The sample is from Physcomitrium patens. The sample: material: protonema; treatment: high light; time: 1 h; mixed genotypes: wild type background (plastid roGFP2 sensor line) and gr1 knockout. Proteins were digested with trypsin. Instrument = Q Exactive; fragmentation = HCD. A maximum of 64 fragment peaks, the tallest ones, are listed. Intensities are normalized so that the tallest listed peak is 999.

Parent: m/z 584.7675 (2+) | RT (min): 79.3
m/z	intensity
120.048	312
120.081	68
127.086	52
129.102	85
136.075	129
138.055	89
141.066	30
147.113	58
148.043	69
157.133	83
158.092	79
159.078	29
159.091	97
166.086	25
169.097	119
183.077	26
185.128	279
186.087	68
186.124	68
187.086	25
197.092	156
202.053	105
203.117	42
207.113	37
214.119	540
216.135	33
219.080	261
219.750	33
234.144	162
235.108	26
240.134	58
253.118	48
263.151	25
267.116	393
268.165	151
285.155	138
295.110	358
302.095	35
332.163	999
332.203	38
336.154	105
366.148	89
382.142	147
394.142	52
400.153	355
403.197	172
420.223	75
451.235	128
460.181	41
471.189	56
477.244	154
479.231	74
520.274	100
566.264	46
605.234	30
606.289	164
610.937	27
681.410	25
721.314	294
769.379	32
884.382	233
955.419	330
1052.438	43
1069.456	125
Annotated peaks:
214.119 b2
955.419 y8
721.314 y6
884.382 y7
403.197 y3-NH3
606.289 y5
234.144 y2
197.092 b2-NH3
477.244 y4
285.155 b3
136.075 imm Y
1069.456 y9
159.091 imm W
129.102 y1-H2O
420.223 y3
186.124 a2
147.113 y1
1052.438 y9-NH3
460.181 internal-EGWS
302.095 internal-DEG
216.135 y2-H2O
Peptide candidates:
1. VNAYDEGWSK, probability 0.98
Chemical formula: C52H73N13O18; Monoisotopic mass: 1167.5197 Da; Precursor mass error: +0.7 ppm; Protein: DUF1118 domain-containing protein (LOC112276765, A0A2K1IF16); Location: 55-64; Protein's organism: Physcomitrium patens